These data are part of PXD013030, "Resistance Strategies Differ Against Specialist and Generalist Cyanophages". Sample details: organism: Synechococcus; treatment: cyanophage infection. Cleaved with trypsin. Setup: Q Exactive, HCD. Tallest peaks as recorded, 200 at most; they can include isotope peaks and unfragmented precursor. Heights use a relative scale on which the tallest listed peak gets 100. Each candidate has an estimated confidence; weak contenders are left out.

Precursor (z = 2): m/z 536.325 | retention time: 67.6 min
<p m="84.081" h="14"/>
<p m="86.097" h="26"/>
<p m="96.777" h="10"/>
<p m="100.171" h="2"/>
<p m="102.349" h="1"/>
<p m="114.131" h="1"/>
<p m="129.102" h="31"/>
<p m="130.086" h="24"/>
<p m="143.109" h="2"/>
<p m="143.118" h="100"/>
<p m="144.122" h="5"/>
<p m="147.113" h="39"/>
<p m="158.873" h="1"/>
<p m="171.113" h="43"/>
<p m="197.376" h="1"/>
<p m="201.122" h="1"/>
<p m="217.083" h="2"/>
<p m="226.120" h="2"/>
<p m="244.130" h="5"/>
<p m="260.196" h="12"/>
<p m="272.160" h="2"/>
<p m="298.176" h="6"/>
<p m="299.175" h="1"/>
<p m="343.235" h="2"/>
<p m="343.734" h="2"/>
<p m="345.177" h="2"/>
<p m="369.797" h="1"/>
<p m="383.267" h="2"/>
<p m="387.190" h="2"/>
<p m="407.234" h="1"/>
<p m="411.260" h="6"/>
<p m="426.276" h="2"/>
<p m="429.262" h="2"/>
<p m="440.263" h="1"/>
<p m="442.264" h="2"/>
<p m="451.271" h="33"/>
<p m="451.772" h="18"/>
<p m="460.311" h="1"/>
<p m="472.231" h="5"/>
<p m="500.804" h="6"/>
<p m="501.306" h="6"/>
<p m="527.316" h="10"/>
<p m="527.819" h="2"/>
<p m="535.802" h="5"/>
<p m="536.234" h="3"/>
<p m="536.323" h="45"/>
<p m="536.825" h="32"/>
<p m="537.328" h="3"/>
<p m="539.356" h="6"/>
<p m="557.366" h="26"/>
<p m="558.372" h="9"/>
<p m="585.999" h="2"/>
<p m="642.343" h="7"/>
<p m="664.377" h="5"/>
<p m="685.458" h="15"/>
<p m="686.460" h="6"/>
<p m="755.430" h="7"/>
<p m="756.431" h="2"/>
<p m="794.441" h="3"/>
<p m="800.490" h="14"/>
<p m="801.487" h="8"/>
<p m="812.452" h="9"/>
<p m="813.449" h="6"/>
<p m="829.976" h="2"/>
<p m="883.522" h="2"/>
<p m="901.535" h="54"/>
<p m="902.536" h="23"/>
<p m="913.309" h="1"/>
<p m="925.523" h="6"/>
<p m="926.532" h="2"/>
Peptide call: AVTDKPSLIK
Confidence: more likely than not
Close rivals: AVTDKPSIIK - less likely
Mass alone cannot separate the I and L versions.
Annotation, assuming the first:
mz,ion
147.113,y1
260.196,y2
460.311,y4
557.366,y5
685.458,y6
343.235,y6(2+)
800.490,y7
901.535,y8
451.271,y8(2+)
500.804,y9(2+)
171.113,b2
272.160,b3
387.190,b4
812.452,b8
925.523,b9
129.102,y1-18
130.086,y1-17
539.356,y5-18
883.522,y8-18
442.264,y8-18(2+)
794.441,b8-18
143.118,a2
527.316,parent-18(2+)
536.323,parent(2+)
201.122,internal VT
217.083,internal TD
244.130,internal DK
298.176,internal PSL
345.177,internal TDK
411.260,internal PSLI
426.276,internal KPSL
84.081,K-17 immonium
86.097,L/I immonium
144.122,a2 isotope
299.175,internal PSL isotope
343.734,y6(2+) isotope
451.772,y8(2+) isotope
501.306,y9(2+) isotope
527.819,parent-18(2+) isotope
536.825,parent(2+) isotope
537.328,parent(2+) 2nd isotope
558.372,y5 isotope
686.460,y6 isotope
801.487,y7 isotope
813.449,b8 isotope
902.536,y8 isotope
926.532,b9 isotope